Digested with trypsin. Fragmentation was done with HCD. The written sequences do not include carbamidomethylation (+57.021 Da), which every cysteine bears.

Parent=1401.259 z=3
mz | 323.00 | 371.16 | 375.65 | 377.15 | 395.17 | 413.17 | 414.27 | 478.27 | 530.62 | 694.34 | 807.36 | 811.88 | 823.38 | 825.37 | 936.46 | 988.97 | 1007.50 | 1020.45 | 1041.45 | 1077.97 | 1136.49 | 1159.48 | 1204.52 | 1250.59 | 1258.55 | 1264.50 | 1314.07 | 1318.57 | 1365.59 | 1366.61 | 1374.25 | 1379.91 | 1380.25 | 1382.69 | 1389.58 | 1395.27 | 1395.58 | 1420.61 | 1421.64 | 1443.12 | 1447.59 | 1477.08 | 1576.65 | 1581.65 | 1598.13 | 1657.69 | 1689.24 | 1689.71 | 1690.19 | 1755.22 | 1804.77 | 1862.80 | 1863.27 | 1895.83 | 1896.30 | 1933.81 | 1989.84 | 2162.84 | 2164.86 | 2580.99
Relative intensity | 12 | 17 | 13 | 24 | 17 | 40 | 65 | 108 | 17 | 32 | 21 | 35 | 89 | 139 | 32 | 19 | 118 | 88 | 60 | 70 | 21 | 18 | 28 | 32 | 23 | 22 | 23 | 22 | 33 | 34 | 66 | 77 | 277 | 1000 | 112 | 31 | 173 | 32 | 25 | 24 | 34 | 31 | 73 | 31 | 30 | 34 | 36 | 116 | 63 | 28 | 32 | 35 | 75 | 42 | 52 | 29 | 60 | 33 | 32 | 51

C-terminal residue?
K (lysine).

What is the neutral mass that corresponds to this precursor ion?
The value is 4200.755 Da, the product of (m/z − 1.00728) and 3.

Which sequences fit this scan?
HSTSPSLDSEYNEELNEDDSQSDEKDQDAIETDAM[Oxidation]IK (99%)

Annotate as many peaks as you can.
  395.17 b4-H2O
  413.17 b4
  414.27 y4-CH4SO
  478.27 y4
  694.34 y6
  807.36 b8-H2O
  811.88 y14++
  823.38 y7
  825.37 b8
  936.46 y8
  1007.50 y9
  1020.45 y18++
  1041.45 b10
  1077.97 y19++
  1204.52 b11
  1250.59 y11
  1318.57 b12
  1365.59 y12
  1395.27 precursor-H2O+++
  1395.58 precursor-NH3+++
  1447.59 b13
  1576.65 b14
  1598.13 b28++
  1689.71 b15
  1690.19 b30++
  2162.84 b19

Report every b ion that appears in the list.
b4, b8, b10, b11, b12, b13, b14, b15, b19, b28 and b30.

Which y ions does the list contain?
y4, y6, y7, y8, y9, y11, y12, y14, y18 and y19.

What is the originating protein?
Replication factor C subunit 1 (RFC1, P35251), residues 1085 to 1121.

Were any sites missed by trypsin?
Yes; the enzyme missed 1, after K25.